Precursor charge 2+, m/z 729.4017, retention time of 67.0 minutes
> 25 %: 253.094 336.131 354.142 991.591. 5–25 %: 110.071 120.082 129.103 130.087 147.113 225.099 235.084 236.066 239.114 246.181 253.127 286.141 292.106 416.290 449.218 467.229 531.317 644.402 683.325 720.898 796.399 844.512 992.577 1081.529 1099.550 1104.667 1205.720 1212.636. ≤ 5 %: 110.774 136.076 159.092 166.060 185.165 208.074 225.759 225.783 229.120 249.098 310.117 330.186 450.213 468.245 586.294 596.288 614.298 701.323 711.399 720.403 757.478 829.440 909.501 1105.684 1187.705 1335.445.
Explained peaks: {"y1 +K": 147.113, "y2 +V": 246.181, "y4 +GL": 416.290, "y5 +D": 531.317, "y6 +I": 644.402, "y7 +L": 757.478, "y8 +S": 844.512, "y9 +F": 991.591, "y10 +L": 1104.667, "y11 +T": 1205.720, "b2 +DH": 253.094, "b3 +T": 354.142, "b4 +L": 467.229, "b5 +F": 614.298, "b6 +S": 701.323, "b10": 1099.550, "b11 +L": 1212.636, "y1-18": 129.103, "y1-17": 130.087, "y11-18": 1187.705, "b2-18": 235.084, "b3-18": 336.131, "b4-18": 449.218, "b5-18": 596.288, "b6-18": 683.325, "b7-18": 796.399, "b8-18": 909.501, "b10-18": 1081.529, "a2": 225.099, "precursor-18^2+": 720.403, "precursor-17^2+": 720.898, "int ID": 229.120, "int HT": 239.114, "int IDG": 286.141, "imm(H)": 110.071, "imm(F)": 120.082}
ID: DHTLFSLIDGLVK
Confidence: likely, 70%
Other possibilities: DHTIFSLIDGLVK [unlikely, 30%]
Observed mass: 1456.789 Da

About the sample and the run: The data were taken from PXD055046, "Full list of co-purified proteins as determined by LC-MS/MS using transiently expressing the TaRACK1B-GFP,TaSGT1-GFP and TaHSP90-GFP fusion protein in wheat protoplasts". Source species: Triticum aestivum. GFP-tagged wheat proteins TaRACK1B, TaSGT1 and TaHSP90 were transiently expressed in wheat protoplasts and immunoprecipitated to identify their co-purifying interacting proteins by LC-MS/MS. Each run holds the pull-down of one bait protein. Sample details: material: protoplasts; genotype: transient expression of TaSGT1-GFP; treatment: bait TaSGT1-GFP; time: 16 h after transfection; extract: immunoprecipitation eluate. The proteins had been digested by trypsin. Precursors were fragmented using HCD.